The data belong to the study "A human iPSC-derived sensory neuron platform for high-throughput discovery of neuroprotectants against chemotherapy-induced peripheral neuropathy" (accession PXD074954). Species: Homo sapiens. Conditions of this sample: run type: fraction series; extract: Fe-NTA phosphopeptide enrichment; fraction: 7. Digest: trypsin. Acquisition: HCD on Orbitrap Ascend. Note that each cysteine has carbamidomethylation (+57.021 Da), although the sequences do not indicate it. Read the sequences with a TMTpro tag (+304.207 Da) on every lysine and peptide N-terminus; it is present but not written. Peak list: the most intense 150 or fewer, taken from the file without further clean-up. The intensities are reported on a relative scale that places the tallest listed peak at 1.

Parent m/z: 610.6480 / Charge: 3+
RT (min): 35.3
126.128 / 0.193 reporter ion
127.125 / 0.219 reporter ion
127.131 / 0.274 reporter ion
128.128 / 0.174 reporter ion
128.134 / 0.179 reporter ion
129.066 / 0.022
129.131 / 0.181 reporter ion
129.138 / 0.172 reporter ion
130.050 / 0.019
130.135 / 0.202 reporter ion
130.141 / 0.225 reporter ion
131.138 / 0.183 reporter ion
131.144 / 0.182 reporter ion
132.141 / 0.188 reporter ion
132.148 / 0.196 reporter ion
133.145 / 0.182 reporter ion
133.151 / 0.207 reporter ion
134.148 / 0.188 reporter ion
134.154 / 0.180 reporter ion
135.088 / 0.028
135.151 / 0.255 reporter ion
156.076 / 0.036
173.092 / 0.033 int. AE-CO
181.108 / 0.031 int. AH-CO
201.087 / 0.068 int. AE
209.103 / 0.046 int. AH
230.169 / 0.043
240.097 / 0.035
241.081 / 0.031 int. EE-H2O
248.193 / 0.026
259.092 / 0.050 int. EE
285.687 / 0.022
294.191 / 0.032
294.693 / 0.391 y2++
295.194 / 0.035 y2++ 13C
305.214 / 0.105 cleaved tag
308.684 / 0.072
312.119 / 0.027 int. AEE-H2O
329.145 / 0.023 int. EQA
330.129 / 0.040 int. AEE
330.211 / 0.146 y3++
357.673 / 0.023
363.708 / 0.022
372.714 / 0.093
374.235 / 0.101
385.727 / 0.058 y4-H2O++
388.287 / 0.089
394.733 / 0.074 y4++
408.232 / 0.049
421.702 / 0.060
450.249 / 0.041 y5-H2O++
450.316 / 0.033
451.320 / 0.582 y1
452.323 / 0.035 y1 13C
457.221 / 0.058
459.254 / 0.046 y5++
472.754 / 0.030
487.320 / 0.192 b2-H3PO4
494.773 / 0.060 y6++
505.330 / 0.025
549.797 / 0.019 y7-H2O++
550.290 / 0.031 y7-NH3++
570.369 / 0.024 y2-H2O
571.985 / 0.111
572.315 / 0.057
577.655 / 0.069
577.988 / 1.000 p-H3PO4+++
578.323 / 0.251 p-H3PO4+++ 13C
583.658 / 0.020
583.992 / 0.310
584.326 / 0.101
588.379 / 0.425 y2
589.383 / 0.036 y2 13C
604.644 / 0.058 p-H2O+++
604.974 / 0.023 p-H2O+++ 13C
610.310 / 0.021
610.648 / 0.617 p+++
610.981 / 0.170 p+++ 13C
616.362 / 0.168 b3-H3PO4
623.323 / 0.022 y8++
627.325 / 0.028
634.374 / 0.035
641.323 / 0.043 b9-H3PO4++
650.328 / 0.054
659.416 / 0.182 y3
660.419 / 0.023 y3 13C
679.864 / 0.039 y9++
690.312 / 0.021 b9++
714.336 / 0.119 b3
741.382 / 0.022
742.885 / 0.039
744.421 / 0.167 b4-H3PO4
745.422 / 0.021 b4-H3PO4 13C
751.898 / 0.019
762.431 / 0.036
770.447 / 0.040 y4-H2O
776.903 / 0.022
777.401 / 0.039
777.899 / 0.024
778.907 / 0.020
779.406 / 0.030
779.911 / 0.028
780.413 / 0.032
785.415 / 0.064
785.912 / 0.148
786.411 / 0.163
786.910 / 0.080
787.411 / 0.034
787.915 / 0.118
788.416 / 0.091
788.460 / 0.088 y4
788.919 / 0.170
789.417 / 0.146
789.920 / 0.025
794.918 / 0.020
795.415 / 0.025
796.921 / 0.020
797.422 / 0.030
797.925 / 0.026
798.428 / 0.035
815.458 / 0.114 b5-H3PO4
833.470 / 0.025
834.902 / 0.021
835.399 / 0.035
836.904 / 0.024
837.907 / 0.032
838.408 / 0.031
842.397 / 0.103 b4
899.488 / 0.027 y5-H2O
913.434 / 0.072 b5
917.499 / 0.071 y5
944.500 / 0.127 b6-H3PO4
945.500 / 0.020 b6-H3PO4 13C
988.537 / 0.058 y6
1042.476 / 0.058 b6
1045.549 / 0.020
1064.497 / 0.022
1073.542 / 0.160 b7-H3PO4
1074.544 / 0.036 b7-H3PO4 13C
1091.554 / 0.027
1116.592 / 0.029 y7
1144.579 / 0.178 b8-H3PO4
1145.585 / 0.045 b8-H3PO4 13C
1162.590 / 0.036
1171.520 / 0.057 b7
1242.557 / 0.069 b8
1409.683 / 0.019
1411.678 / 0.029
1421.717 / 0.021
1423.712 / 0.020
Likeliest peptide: S[Phospho]IEQAEEAHK, probability 0.99
Mods: phosphorylation on S1
Formula: C63[13C]14H127N16[15N]4O28P
Calculated mass: 1828.9217 Da
Error: +0.2 ppm
Share of listed intensity explained: 75%
Bonds covered: 9 of 9
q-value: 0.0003
Protein: Transcription factor HIVEP2 (HIVEP2, P31629)
Position in protein: 169-178
Species: Homo sapiens